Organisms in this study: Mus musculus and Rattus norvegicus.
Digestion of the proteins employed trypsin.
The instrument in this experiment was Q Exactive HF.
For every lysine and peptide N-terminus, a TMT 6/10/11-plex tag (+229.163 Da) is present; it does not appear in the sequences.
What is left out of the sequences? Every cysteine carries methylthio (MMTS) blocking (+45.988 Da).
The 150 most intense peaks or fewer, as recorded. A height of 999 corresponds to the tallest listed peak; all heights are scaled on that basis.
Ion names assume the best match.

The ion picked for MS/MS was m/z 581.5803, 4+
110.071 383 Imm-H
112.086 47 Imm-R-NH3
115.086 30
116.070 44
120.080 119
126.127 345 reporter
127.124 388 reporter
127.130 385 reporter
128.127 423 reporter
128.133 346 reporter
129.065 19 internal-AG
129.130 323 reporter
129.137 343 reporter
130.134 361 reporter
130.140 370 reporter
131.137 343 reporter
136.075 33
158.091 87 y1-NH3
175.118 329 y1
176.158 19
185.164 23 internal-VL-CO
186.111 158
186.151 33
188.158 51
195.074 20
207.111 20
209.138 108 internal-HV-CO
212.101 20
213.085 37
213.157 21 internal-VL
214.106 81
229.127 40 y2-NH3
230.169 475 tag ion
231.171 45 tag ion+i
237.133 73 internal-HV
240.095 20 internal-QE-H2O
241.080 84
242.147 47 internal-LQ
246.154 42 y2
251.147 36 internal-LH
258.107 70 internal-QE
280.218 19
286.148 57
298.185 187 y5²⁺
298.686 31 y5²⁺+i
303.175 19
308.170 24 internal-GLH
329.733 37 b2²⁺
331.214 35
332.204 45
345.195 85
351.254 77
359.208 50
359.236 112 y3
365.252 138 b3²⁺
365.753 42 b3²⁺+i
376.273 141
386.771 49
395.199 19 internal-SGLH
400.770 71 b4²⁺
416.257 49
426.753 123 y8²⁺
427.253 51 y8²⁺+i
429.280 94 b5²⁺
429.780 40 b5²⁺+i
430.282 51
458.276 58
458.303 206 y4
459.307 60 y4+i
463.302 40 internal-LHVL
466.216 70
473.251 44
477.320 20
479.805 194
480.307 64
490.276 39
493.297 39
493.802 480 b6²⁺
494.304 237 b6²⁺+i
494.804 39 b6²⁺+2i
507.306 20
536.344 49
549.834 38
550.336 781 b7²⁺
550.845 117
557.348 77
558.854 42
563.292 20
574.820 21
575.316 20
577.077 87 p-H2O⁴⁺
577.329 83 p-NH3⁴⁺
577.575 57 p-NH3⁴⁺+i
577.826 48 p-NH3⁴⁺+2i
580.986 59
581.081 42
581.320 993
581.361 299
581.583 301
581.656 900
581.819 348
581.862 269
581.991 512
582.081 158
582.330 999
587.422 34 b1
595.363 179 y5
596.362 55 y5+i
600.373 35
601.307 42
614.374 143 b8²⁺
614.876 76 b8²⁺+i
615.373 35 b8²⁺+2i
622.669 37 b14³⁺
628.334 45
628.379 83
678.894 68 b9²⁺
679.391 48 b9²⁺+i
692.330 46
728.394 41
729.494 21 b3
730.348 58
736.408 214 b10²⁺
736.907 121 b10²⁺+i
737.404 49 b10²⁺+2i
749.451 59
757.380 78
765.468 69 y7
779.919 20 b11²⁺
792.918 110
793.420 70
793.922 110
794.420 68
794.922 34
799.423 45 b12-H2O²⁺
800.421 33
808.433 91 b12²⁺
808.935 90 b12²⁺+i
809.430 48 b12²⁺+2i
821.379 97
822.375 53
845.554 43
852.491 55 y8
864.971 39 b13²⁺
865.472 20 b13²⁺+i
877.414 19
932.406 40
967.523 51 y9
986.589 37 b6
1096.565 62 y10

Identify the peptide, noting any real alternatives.
KAAAGELQEDSGLHVLAR - 99%

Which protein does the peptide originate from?
EF-hand domain-containing protein D2 (Efhd2, Q4FZY0, Rattus norvegicus), residues 158 to 175 (shared; other genes: 1).

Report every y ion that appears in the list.
y1, y2, y3, y4, y5, y7, y8, y9 and y10.

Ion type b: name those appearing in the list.
b1, b2, b3, b4, b5, b6, b7, b8, b9, b10, b11, b12, b13 and b14.